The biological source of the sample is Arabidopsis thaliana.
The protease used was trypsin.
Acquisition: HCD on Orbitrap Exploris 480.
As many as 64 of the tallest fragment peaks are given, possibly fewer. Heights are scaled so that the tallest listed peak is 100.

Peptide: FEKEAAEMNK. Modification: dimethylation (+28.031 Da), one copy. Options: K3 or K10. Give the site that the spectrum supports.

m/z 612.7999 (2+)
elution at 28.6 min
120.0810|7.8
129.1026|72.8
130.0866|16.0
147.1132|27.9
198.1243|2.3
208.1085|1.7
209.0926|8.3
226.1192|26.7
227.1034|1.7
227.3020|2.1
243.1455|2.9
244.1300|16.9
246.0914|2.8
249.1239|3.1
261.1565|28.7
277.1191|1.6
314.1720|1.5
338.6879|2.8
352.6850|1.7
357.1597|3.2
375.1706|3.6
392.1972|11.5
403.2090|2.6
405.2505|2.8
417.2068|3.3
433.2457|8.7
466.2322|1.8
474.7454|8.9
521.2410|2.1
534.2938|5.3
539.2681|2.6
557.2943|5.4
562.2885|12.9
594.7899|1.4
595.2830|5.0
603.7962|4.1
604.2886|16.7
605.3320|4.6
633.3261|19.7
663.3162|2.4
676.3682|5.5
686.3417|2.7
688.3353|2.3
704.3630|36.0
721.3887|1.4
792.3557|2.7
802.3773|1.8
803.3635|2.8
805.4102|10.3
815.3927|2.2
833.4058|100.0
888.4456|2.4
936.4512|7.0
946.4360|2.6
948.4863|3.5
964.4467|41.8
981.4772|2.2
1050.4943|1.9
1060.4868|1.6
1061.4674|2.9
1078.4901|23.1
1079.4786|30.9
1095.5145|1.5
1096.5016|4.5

Modification site K3, peptide FEK(+28.03)EAAEMNK. What is seen for b6 at 704.3630, b7 at 833.4058 and b8 at 964.4467 fits K3 and does not fit K10.

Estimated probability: 90%
Assigned peaks: imm F at 120.0810, y1-H2O at 129.1026, y1-NH3 at 130.0866, y1 at 147.1132, y2-H2O at 243.1455, y2-NH3 at 244.1300, internal MN at 246.0914, a2 at 249.1239, y2 at 261.1565, b2 at 277.1191, b6 2+ at 352.6850, y3-NH3 at 375.1706, y3 at 392.1972, a3 at 405.2505, b7 2+ at 417.2068, b3 at 433.2457, y8-NH3 2+ at 466.2322, y8 2+ at 474.7454, y4 at 521.2410, a4 at 534.2938, y9 2+ at 539.2681, b4 at 562.2885, prec-H2O 2+ at 603.7962, prec-NH3 2+ at 604.2886, a5 at 605.3320, b5 at 633.3261, y6 at 663.3162, a6 at 676.3682, b6 at 704.3630, y7 at 792.3557, a7 at 805.4102, b7-H2O at 815.3927, b7 at 833.4058, a8 at 936.4512, b8-H2O at 946.4360, y8 at 948.4863, b8 at 964.4467, a9 at 1050.4943, b9-H2O at 1060.4868, b9-NH3 at 1061.4674, b9 at 1078.4901